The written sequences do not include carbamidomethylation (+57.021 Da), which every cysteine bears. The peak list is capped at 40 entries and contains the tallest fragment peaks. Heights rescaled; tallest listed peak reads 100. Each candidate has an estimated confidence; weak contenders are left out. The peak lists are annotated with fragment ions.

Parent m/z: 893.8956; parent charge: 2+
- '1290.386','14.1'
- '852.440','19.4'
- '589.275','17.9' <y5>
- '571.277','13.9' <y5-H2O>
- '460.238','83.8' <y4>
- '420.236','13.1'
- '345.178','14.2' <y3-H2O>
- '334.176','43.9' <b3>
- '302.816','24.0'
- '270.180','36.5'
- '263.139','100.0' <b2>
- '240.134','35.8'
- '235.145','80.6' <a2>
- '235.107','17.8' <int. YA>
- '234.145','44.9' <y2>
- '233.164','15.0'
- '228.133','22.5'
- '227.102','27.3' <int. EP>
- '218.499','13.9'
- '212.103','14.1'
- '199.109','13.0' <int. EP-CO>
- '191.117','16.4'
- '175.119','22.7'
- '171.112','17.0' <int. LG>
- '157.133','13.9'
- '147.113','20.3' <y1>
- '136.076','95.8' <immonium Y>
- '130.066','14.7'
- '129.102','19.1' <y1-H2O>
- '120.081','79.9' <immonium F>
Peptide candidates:
1) VYAFLGDGEMDEPESK - 90%
Monoisotopic mass: 1785.7767 Da | Matched intensity: 71% | Bonds covered: 6 of 15 | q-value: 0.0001 | Protein match: Pyruvate dehydrogenase E1 component (aceE, B4F0Y8) | Residues the ladder does not order: V1-Y2, F4-D11, P13-E14

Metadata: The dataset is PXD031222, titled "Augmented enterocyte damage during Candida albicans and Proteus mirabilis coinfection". The study's record names Candida albicans and Proteus mirabilis HI4320. Sample conditions: strain: HI4320; medium: KBM cell culture medium; treatment: none (unconditioned medium); time: 5 h. The protease here was trypsin. Instrument | Q Exactive HF.